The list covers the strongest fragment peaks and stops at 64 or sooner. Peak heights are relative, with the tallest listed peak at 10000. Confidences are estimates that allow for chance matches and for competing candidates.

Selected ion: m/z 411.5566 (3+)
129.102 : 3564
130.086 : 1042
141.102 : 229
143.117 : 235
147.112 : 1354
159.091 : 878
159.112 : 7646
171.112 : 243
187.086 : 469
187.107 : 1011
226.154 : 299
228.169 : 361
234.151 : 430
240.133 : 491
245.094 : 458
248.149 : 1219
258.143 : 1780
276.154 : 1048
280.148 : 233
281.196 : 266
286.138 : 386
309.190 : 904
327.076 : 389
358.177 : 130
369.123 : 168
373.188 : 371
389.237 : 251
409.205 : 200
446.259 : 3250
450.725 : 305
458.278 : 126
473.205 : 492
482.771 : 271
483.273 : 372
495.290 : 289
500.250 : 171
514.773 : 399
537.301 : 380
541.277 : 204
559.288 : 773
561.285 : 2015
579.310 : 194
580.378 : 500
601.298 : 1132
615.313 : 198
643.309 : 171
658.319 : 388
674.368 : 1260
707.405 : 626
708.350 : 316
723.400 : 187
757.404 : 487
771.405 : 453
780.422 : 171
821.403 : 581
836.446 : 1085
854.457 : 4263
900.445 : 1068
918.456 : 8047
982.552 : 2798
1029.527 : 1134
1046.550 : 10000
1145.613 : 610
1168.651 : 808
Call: SVKPM(+15.99)LDGLEK (confidence 99%)
Mods: oxidation on M5
Chemical formula: C53H93N13O18S
Theoretical neutral mass: 1231.6482 Da
Precursor error: -0.2 ppm
Explained intensity: 82%
Bonds covered: 10 of 10
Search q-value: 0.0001
Precursor neutral mass: 1231.648 Da
Stretches of unproven order: none
Labelled peaks: 129.102 [y_1-H2O], 130.086 [y_1-NH3], 143.117 [int(GL-CO)], 147.112 [y_1], 159.112 [a_2], 171.112 [int(GL)], 187.107 [b_2], 226.154 [int(KP)], 228.169 [int(VK)], 245.094 [int(PM(+15.99))], 258.143 [y_2-H2O], 276.154 [y_2], 280.148 [b_5++], 286.138 [int(LDG)], 358.177 [int(PM(+15.99)L)], 373.188 [int(KPM(+15.99))], 389.237 [y_3], 446.259 [y_4], 450.725 [y_8-H2O++], 473.205 [int(PM(+15.99)LD)], 495.290 [b_5-CH4SO], 514.773 [y_9-H2O++], 541.277 [b_5-H2O], 559.288 [b_5], 561.285 [y_5], 643.309 [int(PM(+15.99)LDGL)], 674.368 [y_6], 723.400 [b_7-CH4SO], 757.404 [y_7-CH4SO], 780.422 [b_8-CH4SO], 821.403 [y_7], 854.457 [y_8-CH4SO], 900.445 [y_8-H2O], 918.456 [y_8], 982.552 [y_9-CH4SO], 1029.527 [y_9-NH3], 1046.550 [y_9], 1145.613 [y_10]

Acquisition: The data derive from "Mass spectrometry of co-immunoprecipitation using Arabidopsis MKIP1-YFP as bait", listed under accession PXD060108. The sample originates from Arabidopsis thaliana. Experimental condition: strain: Col-0; extract: anti-YFP co-immunoprecipitate. Enzyme: trypsin. Acquisition instrument: Q Exactive. Peaks come from MaxQuant's processed lists, in which most multiply charged fragments are given as 1+.